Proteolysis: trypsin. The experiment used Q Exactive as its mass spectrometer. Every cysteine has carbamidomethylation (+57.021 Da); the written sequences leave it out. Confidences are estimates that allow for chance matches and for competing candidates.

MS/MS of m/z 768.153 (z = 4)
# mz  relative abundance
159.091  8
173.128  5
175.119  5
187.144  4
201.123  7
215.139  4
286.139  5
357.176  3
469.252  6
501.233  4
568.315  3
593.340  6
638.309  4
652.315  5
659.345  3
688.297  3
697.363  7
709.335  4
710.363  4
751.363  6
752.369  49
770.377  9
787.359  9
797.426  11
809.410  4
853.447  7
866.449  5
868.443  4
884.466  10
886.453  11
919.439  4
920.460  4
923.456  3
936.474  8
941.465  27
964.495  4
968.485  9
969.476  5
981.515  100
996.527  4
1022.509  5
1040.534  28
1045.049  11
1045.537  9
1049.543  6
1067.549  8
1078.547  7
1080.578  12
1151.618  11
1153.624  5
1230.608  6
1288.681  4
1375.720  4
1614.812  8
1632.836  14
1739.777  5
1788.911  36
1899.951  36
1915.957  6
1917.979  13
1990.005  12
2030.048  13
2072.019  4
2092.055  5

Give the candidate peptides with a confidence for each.
DGLNTKPSQVLQGVWASHAVPSGFGFTLR
Certainty: very high, 99%

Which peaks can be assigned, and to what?
mz,ion
159.091,immonium W
175.119,y1
187.144,int TL-CO
215.139,int TL
286.139,b3
501.233,b5
568.315,b11-H2O²⁺
593.340,y5
797.426,y7
866.449,y16²⁺
884.466,y8
886.453,y17-NH3²⁺
923.456,b9-H2O
941.465,b9
964.495,y9-NH3
981.515,y9
1022.509,b10-H2O
1040.534,b10
1045.049,b20²⁺
1080.578,y10
1151.618,y11
1153.624,b11
1230.608,b24-NH3²⁺
1288.681,y12
1375.720,y13
1614.812,y15-H2O
1632.836,y15
1788.911,y17
1899.951,y18-NH3
1990.005,b19
2030.048,y19

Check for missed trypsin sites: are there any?
It has none.

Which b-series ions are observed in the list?
b3, b5, b9, b10, b11, b19 and b20.

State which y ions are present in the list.
y1, y5, y7, y8, y9, y10, y11, y12, y13, y15, y16, y17 and y19.